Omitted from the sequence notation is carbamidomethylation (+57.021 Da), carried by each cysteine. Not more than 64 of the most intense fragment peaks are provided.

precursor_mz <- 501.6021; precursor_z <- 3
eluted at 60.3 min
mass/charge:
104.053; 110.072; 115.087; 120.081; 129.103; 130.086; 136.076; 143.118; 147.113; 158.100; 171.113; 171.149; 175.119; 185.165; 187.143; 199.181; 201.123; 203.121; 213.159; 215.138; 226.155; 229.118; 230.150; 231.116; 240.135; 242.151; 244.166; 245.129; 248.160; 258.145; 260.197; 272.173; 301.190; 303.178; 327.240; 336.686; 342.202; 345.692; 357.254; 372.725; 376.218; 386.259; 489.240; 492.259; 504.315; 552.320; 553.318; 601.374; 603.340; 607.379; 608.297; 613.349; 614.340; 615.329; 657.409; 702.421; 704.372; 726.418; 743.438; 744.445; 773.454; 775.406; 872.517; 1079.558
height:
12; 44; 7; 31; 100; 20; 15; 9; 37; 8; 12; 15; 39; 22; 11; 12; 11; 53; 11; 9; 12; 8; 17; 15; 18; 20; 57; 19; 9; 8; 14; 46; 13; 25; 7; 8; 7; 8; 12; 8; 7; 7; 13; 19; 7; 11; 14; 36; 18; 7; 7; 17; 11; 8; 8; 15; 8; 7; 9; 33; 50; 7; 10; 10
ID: EKIDNSNTPFLPK
Posterior probability: 0.99
Mods: none | Molecular formula: C67H107N17O22 | Protein: Exosome complex component 10 (EXOSC10, Q01780) | Residues: 189-201 | Protein's organism: Homo sapiens | Measured neutral mass: 1501.784 Da | Residues whose order the peaks leave open: E1-K2, I3-N7
Assignments: 120.081 immonium F | 129.103 y1-H2O | 130.086 y1-NH3 | 147.113 y1 | 226.155 y2-H2O | 230.150 a2 | 240.135 b2-H2O | 244.166 y2 | 258.145 b2 | 301.190 y5^2 | 357.254 y3 | 504.315 y4 | 601.374 y5 | 702.421 y6

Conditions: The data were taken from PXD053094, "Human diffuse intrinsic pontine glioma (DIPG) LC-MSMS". Organism(s): Homo sapiens. The digestion used trypsin. Acquisition: HCD on Q Exactive HF.